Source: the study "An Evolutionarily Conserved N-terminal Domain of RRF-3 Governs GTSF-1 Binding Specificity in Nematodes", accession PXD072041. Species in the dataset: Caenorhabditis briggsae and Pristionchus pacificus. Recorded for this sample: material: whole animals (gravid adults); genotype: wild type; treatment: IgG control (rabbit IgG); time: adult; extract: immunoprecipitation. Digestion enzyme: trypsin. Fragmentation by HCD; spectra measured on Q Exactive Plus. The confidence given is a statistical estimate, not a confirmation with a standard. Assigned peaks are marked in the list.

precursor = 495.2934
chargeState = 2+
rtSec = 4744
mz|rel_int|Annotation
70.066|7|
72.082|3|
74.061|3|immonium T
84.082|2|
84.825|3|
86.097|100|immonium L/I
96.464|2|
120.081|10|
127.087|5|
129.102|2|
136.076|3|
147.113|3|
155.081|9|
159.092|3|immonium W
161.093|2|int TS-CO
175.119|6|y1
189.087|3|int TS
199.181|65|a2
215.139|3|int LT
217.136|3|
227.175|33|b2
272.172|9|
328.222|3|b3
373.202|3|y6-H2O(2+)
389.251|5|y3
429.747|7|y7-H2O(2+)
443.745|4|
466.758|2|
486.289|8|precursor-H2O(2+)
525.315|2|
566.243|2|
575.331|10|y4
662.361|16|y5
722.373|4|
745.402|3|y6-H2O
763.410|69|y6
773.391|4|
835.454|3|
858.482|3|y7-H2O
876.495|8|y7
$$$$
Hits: {"LLTSWTLR": "very strong, 99%"}
Formula: C46H76N12O12
Precursor mass error: +1.7 ppm
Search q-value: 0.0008
Protein match: Cytochrome P450 (WBGene00113077, A0A2A6B2H4)
Location: 467-474
Observed mass: 988.572 Da